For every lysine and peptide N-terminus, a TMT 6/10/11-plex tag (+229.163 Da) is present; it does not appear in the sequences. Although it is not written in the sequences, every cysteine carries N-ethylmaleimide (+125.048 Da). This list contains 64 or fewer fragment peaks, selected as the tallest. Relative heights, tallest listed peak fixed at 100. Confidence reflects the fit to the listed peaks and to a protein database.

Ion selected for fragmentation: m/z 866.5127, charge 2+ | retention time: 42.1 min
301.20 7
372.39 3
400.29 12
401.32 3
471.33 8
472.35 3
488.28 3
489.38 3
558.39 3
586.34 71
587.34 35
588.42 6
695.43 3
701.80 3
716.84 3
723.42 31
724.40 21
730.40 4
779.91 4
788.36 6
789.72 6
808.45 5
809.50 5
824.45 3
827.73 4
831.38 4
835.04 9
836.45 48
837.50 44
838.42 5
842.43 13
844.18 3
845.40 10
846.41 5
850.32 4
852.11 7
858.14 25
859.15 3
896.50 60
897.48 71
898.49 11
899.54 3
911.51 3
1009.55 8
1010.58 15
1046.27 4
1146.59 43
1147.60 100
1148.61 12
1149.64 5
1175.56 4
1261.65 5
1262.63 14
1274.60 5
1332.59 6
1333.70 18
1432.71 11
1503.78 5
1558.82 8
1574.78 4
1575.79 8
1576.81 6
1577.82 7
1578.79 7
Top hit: AVADHIPQLVQGVR
Probability: 0.99
Chemical formula: C74[13C]4H131N22[15N]O21
Monoisotopic mass: 1730.9994 Da
Matched intensity: 40%
Backbone bonds with an ion: 6 of 13
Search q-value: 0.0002
Source protein: Talin-2 (Tln2, Q71LX4)
Position in protein: 961-974
Neutral mass: 1731.011 Da
Peak assignments: [(896.50, "y(8)"), (1009.55, "y(9)"), (1146.59, "y(10)"), (1261.65, "y(11)"), (1332.59, "y(12)"), (301.20, "b(1)"), (400.29, "b(2)"), (471.33, "b(3)"), (586.34, "b(4)"), (723.42, "b(5)"), (836.45, "b(6)"), (372.39, "a(2)"), (695.43, "a(5)"), (808.45, "a(6)"), (401.32, "b(2) iso1"), (472.35, "b(3) iso1"), (587.34, "b(4) iso1")]

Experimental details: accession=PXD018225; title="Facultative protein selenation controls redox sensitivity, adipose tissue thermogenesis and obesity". This one is from Mus musculus. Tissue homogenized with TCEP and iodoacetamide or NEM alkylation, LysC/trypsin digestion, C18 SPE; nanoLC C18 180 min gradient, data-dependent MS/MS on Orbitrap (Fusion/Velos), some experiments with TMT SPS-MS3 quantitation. The digestion used trypsin. The fragmentation method was CID, and the measurements were made on LTQ Orbitrap Velos. Fragment tolerance: 0.5 m/z.